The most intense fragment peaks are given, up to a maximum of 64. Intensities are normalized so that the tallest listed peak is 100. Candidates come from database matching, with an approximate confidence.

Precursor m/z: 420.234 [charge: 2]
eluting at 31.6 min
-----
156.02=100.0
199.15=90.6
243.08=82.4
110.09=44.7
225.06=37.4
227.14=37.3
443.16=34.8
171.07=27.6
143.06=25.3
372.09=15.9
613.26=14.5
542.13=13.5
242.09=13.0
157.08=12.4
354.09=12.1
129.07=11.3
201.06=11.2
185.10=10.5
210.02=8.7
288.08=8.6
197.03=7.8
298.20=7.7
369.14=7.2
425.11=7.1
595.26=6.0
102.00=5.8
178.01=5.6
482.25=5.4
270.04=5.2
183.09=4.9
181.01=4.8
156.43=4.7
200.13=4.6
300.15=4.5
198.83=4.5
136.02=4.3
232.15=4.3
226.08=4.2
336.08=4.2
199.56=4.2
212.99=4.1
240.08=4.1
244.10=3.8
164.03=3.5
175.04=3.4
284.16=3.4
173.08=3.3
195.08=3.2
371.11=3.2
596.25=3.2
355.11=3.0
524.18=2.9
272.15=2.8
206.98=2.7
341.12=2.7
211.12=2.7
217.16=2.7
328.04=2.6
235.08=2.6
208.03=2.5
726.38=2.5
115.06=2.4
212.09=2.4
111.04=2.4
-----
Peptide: LLAVAESH, 0.99
PTMs: none; Elemental formula: C37H62N10O12; Backbone bonds with an ion: 7 of 7; Precursor neutral mass: 838.453 Da
Peak labels: 156.02 [y1], 199.15 [a2], 243.08 [y2], 110.09 [imm. H], 225.06 [y2-H2O], 227.14 [b2], 443.16 [y4], 372.09 [y3], 613.26 [y6], 542.13 [y5], 354.09 [y3-H2O], 298.20 [b3], 425.11 [y4-H2O], 595.26 [y6-H2O], 524.18 [y5-H2O], 726.38 [y7]

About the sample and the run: Cleavage enzyme: trypsin. Fragment ions were generated by HCD. MS2 resolution: low (0.5 m/z tolerance).